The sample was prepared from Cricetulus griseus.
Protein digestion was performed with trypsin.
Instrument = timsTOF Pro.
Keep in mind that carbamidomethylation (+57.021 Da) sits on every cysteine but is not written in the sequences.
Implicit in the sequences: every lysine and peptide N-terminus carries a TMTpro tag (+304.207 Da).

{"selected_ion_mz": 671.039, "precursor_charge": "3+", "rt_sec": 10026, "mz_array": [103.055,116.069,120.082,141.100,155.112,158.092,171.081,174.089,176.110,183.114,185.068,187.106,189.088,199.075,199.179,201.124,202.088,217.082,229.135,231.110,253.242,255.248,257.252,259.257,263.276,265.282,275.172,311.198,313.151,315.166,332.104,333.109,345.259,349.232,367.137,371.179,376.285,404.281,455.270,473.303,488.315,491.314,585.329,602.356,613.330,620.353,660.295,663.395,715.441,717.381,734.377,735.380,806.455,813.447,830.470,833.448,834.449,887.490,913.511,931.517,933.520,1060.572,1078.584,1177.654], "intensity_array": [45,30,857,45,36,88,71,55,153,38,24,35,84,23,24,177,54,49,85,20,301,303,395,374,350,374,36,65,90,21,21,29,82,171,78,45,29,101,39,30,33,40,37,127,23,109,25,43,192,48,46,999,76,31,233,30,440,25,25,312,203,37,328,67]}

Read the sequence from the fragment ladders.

The precursor, m/z 671.039 with charge state 3+, has neutral mass 2010.095 Da.

y ladder, read from the C-terminal end, beginning with water plus a proton (19.018):
y ion 488.315: +469.297 = a gap (residues unknown)
y ion 602.356: +114.041 = N
y ion 715.441: +113.085 = L/I
y ion 830.470: +115.029 = D
y ion 931.517: +101.047 = T
y ion 1078.584: +147.067 = F
y ion 1177.654: +99.070 = V
From the final y ion to the whole peptide (MH+): 833.45 = a gap (residues unknown)

b series, read from the N-terminus, starting from a proton (1.007):
b1 404.281: +403.274 = V with the terminal +304.21
b2 491.314: +87.033 = S
b3 620.353: +129.039 = E
b4 735.380: +115.027 = D
b5 834.449: +99.069 = V
b6 933.520: +99.071 = V

These steps get as far as VSEDVVFTDLN<469.297>, leaving the gaps open. I and L are not distinguished.

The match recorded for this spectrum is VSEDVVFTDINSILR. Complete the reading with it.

469.297 = SILR (calculated 469.301)
Calculated mass 2010.096 Da; observed 2010.095 Da.

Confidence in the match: secure
Peak annotations:
120.082: imm. F
158.092: y1-NH3+
183.114: internal-SI-H2O
189.088: internal-SE-CO
201.124: internal-SI
217.082: internal-SE
315.166: internal-INS
376.285: a1+
404.281: b1+
473.303: b2-H2O+
488.315: y4+
491.314: b2+
585.329: y5-NH3+
602.356: y5+
620.353: b3+
715.441: y6+
735.380: b4+
806.455: a5+
813.447: y7-NH3+
830.470: y7+
834.449: b5+
913.511: y8-H2O+
931.517: y8+
933.520: b6+
1060.572: y9-H2O+
1078.584: y9+
1177.654: y10+